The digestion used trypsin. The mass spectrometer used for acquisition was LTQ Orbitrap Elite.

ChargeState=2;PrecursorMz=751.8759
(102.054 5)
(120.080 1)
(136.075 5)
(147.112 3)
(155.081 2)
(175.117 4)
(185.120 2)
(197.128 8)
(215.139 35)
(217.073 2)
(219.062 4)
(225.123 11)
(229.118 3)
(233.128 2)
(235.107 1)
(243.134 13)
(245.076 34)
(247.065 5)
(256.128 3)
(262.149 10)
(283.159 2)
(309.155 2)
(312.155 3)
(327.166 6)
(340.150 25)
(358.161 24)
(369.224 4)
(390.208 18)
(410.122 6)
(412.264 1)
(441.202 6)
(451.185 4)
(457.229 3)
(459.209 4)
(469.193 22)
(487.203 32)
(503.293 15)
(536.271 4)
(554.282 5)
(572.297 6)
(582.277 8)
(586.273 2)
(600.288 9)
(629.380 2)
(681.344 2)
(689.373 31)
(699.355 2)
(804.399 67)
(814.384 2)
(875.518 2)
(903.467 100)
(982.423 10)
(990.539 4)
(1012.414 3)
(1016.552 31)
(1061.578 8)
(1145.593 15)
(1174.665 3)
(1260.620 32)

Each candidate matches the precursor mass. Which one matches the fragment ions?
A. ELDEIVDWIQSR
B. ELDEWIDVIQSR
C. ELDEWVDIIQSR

Candidate A: ELDEIVDWIQSR.

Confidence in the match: 0.99
Assigned peaks: {"y(1)": 175.12, "y(2)": 262.15, "y(3)": 390.21, "y(4)": 503.29, "y(5)": 689.37, "y(6)": 804.40, "y(7)": 903.47, "y(8)": 1016.55, "y(9)": 1145.59, "y(10)": 1260.62, "b(2)": 243.13, "b(3)": 358.16, "b(4)": 487.20, "b(5)": 600.29, "b(6)": 699.36, "b(7)": 814.38, "b(2)-18": 225.12, "b(3)-18": 340.15, "b(4)-18": 469.19, "b(5)-18": 582.28, "b(6)-18": 681.34, "a(1)": 102.05, "a(2)": 215.14, "a(4)": 459.21, "internal LD": 229.12, "internal DE": 245.08, "internal DEIV": 457.23}